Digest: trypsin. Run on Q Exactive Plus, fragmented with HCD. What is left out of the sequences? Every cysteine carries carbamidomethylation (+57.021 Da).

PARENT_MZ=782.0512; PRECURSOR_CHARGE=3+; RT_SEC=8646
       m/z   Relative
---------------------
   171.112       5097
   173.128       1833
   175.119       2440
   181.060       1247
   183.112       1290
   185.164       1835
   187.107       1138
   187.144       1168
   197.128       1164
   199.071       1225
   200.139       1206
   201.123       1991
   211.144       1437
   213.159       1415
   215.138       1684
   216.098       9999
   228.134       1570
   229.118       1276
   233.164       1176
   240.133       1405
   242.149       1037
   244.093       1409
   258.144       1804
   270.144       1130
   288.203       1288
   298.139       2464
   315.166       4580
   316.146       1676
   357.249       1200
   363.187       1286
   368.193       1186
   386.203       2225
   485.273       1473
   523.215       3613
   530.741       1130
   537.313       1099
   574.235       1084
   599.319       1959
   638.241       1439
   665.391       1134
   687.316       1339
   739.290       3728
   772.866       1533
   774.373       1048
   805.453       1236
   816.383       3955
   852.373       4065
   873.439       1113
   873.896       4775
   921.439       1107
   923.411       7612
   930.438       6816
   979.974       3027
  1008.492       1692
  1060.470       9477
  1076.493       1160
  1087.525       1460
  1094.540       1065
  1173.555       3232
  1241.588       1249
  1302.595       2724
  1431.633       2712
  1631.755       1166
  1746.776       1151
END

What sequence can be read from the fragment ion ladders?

The precursor at m/z 782.0512 with charge 3+ has a neutral mass of 2343.132 Da.

y ladder (C-terminus first), start = water + proton (19.018):
y? 363.187: +344.169 = a stretch that the mass alone does not identify
y? 523.215: +160.028 = C(+57.02)
y? 638.241: +115.026 = D
y? 739.290: +101.049 = T
y? 852.373: +113.083 = L/I
y? 923.411: +71.038 = A
y? 1060.470: +137.059 = H
y? 1173.555: +113.085 = L/I
y? 1302.595: +129.040 = E
y? 1431.633: +129.038 = E
y? 1631.755: +200.122 = a gap consistent with L/I + S, or T + V
y? 1746.776: +115.021 = D
Whole peptide (MH+) minus the last y ion: 597.36 = a stretch that the mass alone does not identify

The b-ion series, read from the N-terminus, with a start of 1.007 (one proton):
b2 171.112: +170.105 = a gap consistent with A + V, or G + L/I
b3 258.144: +87.032 = S
b4 386.203: +128.059 = Q
b5 485.273: +99.070 = V

From b 485.273, y 1746.776 and the neutral mass: 113.10 = L/I

What the steps support is (170.105 Da)SQVLD(200.122 Da)EELHALTDC(344.169 Da); they leave the rest open. Leu and Ile weigh the same, so both are written L.

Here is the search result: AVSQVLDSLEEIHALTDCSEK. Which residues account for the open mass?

Gap 170.105 -> AV (170.106)
Gap 200.122 -> SL (200.116)
Gap 344.169 -> SEK (344.170)
The whole peptide comes to 2343.126 Da, against 2343.132 measured.

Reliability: very high, 99%
Ions assigned: 171.112 is b2, 173.128 is internal SL-CO, 183.112 is internal SL-H2O, 185.164 is internal VL-CO, 187.107 is internal VS, 187.144 is internal LT-CO, 197.128 is internal LT-H2O, 200.139 is internal QV-CO, 201.123 is internal SL, 213.159 is internal VL, 215.138 is internal LT, 216.098 is internal SQ, 228.134 is internal QV, 229.118 is internal LD, 240.133 is b3-H2O, 258.144 is b3, 315.166 is internal VSQ, 363.187 is y3, 368.193 is b4-H2O, 386.203 is b4, 485.273 is b5, 523.215 is y4, 530.741 is y9^2, 638.241 is y5, 739.290 is y6, 772.866 is y13^2, 816.383 is y14^2, 852.373 is y7, 873.896 is y15^2, 921.439 is y16-H2O^2, 923.411 is y8, 930.438 is y16^2, 979.974 is y17^2, 1060.470 is y9, 1087.525 is y19^2, 1173.555 is y10, 1302.595 is y11, 1431.633 is y12, 1631.755 is y14, 1746.776 is y15